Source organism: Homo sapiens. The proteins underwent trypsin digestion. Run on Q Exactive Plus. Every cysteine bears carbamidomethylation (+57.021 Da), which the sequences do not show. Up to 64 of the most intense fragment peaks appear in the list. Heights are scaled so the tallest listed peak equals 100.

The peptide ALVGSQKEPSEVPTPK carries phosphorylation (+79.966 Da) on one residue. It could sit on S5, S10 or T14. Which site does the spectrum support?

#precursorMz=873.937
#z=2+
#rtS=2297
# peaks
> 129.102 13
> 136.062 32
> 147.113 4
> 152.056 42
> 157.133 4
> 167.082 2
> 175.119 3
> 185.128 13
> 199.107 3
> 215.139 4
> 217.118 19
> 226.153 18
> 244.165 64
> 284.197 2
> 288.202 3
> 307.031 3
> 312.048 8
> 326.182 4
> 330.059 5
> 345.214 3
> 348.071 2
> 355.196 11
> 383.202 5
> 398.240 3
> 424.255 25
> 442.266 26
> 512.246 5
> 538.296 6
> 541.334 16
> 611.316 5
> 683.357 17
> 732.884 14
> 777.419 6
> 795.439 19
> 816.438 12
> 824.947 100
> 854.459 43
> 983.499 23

The location is S5: ALVGS[+79.9663]QKEPSEVPTPK. y8 at 854.459 and y9 at 983.499: consistent with S5, not with S10. The assignment to S5 agrees with y4 at 442.266, y8 at 854.459 and y9 at 983.499, while the assignment to T14 does not.

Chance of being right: 99%
Peak identities: 147.113 y1, 244.165 y2, 345.214 y3, 442.266 y4, 541.334 y5, 854.459 y8, 983.499 y9, 185.128 b2, 284.197 b3, 129.102 y1-H2O, 226.153 y2-H2O, 424.255 y4-H2O, 683.357 y13-H3PO4++, 732.884 y14-H3PO4++, 538.296 b6-H3PO4, 795.439 b8-H3PO4, 157.133 a2, 824.947 precursor-H3PO4++, 199.107 PT internal, 355.196 KEP internal